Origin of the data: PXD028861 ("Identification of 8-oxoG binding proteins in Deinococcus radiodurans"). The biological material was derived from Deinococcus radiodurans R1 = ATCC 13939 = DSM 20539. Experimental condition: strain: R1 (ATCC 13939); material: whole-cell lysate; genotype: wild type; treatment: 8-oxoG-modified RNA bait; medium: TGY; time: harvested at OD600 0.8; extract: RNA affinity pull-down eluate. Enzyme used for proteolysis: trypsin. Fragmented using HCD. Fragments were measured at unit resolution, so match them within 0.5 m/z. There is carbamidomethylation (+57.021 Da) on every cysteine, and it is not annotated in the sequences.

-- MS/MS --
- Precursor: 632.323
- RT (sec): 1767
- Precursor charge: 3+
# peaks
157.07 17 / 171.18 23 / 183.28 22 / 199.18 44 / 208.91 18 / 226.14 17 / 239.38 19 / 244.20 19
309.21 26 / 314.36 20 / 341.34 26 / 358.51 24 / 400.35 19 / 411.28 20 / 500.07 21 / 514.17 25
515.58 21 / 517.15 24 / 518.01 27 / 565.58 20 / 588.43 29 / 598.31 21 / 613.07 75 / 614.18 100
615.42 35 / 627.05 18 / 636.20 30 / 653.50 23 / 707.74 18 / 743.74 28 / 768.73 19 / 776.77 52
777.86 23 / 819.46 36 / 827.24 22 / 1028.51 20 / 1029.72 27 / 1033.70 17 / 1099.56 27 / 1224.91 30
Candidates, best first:
  QGASPETPPSEAGTNPVKK - probable
Mods: none | Chemical formula: C80H131N23O30 | Calculated monoisotopic mass: 1893.9432 Da | Bonds covered: 3 of 18 | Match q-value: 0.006 | Protein match: Probable transaldolase (tal, Q9RUP6) | Protein positions: 214-232 | Taxon: Deinococcus radiodurans | Order not fixed by the main ion series: Q1-A3, P5-T7, P8-K19
Fragment ions: 1224.91 = y12; 613.07 = y12^2; 776.77 = y15^2; 518.01 = y15^3; 819.46 = y16^2